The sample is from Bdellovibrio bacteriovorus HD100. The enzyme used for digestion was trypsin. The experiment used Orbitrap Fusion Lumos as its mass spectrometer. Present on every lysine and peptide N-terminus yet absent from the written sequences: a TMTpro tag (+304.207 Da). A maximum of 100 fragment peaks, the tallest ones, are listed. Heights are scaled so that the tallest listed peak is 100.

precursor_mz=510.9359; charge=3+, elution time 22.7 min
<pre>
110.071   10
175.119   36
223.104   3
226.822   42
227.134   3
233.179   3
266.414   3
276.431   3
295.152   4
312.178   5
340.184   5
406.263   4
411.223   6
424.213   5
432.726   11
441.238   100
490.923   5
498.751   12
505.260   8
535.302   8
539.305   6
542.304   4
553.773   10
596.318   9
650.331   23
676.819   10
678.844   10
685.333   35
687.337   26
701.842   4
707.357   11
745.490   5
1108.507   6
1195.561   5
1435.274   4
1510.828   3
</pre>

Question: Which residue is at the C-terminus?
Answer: Arginine, i.e. R.

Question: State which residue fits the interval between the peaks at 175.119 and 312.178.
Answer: They sit 137.059 apart, and that matches histidine (H) (residue mass 137.059).

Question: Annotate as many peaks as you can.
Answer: 175.12 is y(1), 312.18 is y(2), 539.31 is y(4), 441.24 is y(7)²⁺, 498.75 is y(8)²⁺, 406.26 is b(1), 535.30 is b(2), 650.33 is b(3), 707.36 is b(4), 553.77 is b(7)²⁺, 678.84 is b(9)²⁺, 295.15 is y(2)-NH3, 432.73 is y(7)-NH3²⁺, 1108.51 is y(9)-NH3, 505.26 is precursor-NH3³⁺, 110.07 is Imm-H

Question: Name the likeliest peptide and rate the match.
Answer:
1. TEDGRENLHR, 99%